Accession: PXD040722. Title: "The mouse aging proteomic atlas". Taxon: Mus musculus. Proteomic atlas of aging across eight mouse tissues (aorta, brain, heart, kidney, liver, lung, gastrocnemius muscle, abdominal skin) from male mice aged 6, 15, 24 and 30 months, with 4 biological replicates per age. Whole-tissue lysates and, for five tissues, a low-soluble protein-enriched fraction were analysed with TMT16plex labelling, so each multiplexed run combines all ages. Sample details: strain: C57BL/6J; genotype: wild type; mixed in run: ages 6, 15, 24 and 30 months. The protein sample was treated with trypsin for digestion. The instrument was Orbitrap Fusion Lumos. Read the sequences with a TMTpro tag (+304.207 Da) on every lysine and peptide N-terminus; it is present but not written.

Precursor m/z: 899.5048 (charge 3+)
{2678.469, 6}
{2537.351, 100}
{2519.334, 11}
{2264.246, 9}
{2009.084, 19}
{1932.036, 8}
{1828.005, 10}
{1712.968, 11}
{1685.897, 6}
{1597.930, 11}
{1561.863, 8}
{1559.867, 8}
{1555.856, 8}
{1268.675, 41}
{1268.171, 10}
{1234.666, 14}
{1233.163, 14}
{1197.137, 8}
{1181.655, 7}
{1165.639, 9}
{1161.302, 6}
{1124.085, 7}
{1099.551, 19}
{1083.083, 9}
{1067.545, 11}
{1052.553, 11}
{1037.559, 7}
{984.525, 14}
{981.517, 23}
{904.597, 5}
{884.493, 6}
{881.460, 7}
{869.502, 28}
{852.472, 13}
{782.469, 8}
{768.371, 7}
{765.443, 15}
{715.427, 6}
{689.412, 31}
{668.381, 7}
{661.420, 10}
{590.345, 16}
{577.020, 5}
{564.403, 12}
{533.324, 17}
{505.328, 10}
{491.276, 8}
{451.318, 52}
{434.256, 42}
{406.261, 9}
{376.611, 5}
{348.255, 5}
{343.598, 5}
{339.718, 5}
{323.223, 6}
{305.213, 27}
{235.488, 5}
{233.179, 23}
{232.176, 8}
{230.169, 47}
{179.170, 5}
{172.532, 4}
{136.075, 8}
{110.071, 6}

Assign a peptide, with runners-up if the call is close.
EVGVYEALKDDSW[Dioxidation]LK, probability 90%

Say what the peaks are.
451.318: y1 | 434.256: b1 | 689.412: b4 | 869.502: y4 | 305.213: intact tag | 981.517: b6 | 1099.551: y6 | 533.324: b2 | 590.345: b3 | 765.443: y3-NH3 | 984.525: y5 | 852.472: b5 | 564.403: y2 | 1052.553: b7 | 1712.968: b10 | 1597.930: b9 | 505.328: a2 | 1828.005: b11 | 661.420: a4 | 1165.639: b8 | 406.261: a1 | 782.469: y3 | 136.075: Imm-Y

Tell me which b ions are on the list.
b1, b2, b3, b4, b5, b6, b7, b8, b9, b10 and b11.